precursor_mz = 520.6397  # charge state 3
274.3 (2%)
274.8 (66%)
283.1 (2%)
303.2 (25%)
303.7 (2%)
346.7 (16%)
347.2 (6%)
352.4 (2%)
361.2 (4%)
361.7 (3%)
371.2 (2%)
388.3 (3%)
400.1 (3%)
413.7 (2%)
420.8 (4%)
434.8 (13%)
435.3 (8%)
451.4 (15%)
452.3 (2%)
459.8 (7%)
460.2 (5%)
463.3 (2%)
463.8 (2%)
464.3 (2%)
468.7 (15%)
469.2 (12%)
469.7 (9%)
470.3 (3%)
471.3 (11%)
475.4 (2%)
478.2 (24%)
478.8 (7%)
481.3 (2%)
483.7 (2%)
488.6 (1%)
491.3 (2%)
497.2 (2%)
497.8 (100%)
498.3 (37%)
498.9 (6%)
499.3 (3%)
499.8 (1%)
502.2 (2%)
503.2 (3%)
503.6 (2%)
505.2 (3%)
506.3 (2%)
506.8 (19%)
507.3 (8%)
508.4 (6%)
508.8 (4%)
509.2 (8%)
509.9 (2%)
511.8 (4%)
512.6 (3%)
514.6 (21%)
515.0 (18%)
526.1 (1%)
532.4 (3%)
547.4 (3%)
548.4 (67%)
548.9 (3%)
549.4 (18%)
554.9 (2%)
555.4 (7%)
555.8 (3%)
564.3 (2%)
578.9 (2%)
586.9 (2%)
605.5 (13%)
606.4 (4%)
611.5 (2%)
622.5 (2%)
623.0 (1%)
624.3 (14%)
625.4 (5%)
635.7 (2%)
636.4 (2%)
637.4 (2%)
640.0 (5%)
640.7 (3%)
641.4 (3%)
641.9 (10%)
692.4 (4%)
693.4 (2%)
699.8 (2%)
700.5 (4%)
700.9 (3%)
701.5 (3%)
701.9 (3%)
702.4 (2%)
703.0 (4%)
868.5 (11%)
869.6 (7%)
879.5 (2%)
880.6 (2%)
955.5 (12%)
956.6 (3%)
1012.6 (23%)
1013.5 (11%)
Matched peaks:
497.8  b7-H2O++
548.4  y2
274.8  y2++
303.2  y3++
478.2  b6++
1012.6  b7
514.6  precursor-H2O+++
506.8  b7++
346.7  y4++
468.7  y6++
451.4  y1
624.3  b3
605.5  y3
434.8  b5++
955.5  b6
868.5  b5
1013.5  b7 13C
869.6  b5 13C
625.4  b3 13C
361.2  b4++
692.4  y4
956.6  b6 13C
452.3  y1 13C
693.4  y4 13C
Potential peptides:
1) [TMTpro]-AFTPFSGPK[TMTpro] (confident)
PTMs: a TMTpro tag on the N-terminus and a TMTpro tag on K9; Molecular formula: C62[13C]14H116N12[15N]4O18; Monoisotopic mass: 1558.9005 Da; Precursor error: -2.0 ppm; Bond coverage: 6 of 8; Protein match: Xaa-Pro dipeptidase (PEPD, P12955); Location: 485-493; Species: Homo sapiens; Precursor neutral mass: 1558.897 Da

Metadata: Sample origin: Homo sapiens. Conditions of this sample: material: cultured cells; mixed conditions: mesothelioma patient-derived cell lines 7T, 8T, 13T and healthy primary control cells. The digest was prepared with trypsin. Spectra were acquired by CID fragmentation; the instrument was Orbitrap Fusion Lumos. The fragment scans are low resolution (about ±0.5 m/z).